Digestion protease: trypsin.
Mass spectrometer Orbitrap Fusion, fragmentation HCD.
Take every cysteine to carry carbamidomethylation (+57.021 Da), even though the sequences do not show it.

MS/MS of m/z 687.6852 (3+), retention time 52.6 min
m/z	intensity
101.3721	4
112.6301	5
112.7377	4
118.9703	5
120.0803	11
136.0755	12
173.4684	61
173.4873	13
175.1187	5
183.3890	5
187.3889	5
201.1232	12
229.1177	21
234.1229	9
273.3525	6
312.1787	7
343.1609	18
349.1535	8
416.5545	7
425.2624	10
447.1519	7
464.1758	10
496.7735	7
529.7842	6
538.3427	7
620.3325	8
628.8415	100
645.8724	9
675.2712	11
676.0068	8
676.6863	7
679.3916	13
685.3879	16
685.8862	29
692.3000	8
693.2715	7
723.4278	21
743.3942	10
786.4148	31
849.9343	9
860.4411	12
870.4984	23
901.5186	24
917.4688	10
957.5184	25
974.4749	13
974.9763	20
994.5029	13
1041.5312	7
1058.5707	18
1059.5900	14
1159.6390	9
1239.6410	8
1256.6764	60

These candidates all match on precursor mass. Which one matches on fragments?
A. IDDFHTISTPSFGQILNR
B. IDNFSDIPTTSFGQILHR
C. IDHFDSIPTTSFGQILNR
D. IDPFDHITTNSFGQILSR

The answer is B, IDNFSDIPTTSFGQILHR. Matches (b and y ions) = 3 for A, 18 for B, 3 for C and 3 for D.

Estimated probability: 0.99
Fragment assignments: y1 at 175.1187; y2 at 312.1787; y3 at 425.2624; y4 at 538.3427; y6 at 723.4278; y7 at 870.4984; y8 at 957.5184; y9 at 1058.5707; y9++ at 529.7842; y10 at 1159.6390; y11 at 1256.6764; y11++ at 628.8415; y12++ at 685.3879; y14++ at 786.4148; y17++ at 974.4749; b2 at 229.1177; b3 at 343.1609; b6 at 692.3000; y9-NH3 at 1041.5312; y11-NH3 at 1239.6410; y11-NH3++ at 620.3325; b6-NH3 at 675.2712; a2 at 201.1232; int NFS at 349.1535; int DNFS at 464.1758; F immonium at 120.0803; y17++ iso1 at 974.9763